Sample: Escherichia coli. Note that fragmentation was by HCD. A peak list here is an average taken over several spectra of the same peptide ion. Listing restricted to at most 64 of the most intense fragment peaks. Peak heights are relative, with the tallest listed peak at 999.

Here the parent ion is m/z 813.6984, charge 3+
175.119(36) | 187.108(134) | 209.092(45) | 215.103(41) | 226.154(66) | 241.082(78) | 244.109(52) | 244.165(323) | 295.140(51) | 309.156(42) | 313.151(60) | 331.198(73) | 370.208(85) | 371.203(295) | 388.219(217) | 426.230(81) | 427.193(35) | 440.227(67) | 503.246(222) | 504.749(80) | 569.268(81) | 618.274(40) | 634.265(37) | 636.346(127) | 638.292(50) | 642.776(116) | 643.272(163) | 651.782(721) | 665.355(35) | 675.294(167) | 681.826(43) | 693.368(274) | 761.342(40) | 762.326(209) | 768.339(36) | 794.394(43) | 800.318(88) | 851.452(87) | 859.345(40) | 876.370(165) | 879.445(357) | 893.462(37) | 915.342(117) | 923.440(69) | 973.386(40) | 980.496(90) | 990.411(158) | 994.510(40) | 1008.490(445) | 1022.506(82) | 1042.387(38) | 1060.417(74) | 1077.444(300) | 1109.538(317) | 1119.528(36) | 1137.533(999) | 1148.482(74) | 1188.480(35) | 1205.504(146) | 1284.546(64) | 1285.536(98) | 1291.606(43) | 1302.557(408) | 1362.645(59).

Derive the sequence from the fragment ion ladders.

Precursor record: m/z 813.6984 | charge 3+ | neutral mass 2438.073 Da.

With water plus a proton (19.018) as the starting point, the y ladder from the C-terminus reads:
y2 244.165: +225.147 = a gap that could be K + P
y3 331.198: +87.033 = S
y4 388.219: +57.021 = G
y5 503.246: +115.027 = perhaps D
y6 618.274: +115.028 = D
y7 675.294: +57.020 = G
y8 762.326: +87.032 = S
y9 876.370: +114.044 = N
y10 990.411: +114.041 = N
y11 1077.444: +87.033 = S
y12 1148.482: +71.038 = A
y13 1205.504: +57.022 = G
y14 1302.557: +97.053 = P
From: last y ion; to: whole peptide (MH+); difference: 1136.52 = a stretch that the mass alone does not identify

For the b series, read from the N-terminus and start from a proton (1.007):
b2 215.103: +214.096 = a gap that could be D + V
b3 371.203: +156.100 = R
b? 636.346: +265.143 = a gap that could be H + K
b? 693.368: +57.022 = G
b? 879.445: +186.077 = W
b? 1008.490: +129.045 = E
b? 1137.533: +129.043 = E
b? 1291.606: +154.073 = a gap that could be G + P
b? 1362.645: +71.039 = A

Sequence with mass gaps: <gap 214.096>R<gap 265.143>GWEEPGASNNSGD<gap 115.027>GS<gap 225.147>.

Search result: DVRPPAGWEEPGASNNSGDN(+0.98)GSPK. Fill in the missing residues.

214.096: DV, 214.095 by calculation
265.143: PPA, 265.143 by calculation
115.027: N(+0.98), 115.027 by calculation
225.147: PK, 225.148 by calculation
The whole peptide comes to 2438.073 Da, against 2438.073 measured.

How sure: 99%
Fragment assignments: 187.11 is a(2)+; 215.10 is b(2)+; 226.15 is y(2)-H2O+; 244.11 is int. GW; 244.17 is y(2)+; 313.15 is int. PGAS; 331.20 is y(3)+; 370.21 is y(4)-H2O+; 371.20 is b(3)+; 388.22 is y(4)+; 427.19 is int. PGASN; 440.23 is b(8)++; 503.25 is y(5)+; 504.75 is b(9)++; 569.27 is b(10)++; 618.27 is y(6)+; 636.35 is b(6)+; 638.29 is int. PPAGWE; 642.78 is y(14)-H2O++; 643.27 is y(14)-NH3++; 651.78 is y(14)++; 675.29 is y(7)+; 681.83 is b(13)++; 693.37 is b(7)+; 762.33 is y(8)+; 851.45 is a(8)+; 859.35 is y(9)-NH3+; 876.37 is y(9)+; 879.45 is b(8)+; 973.39 is y(10)-NH3+; 980.50 is a(9)+; 990.41 is y(10)+; 1008.49 is b(9)+; 1060.42 is y(11)-NH3+; 1077.44 is y(11)+; 1109.54 is a(10)+; 1119.53 is b(10)-H2O+; 1137.53 is b(10)+; 1148.48 is y(12)+; 1188.48 is y(13)-NH3+; 1205.50 is y(13)+; 1284.55 is y(14)-H2O+; 1285.54 is y(14)-NH3+; 1291.61 is b(12)+; 1302.56 is y(14)+; 1362.65 is b(13)+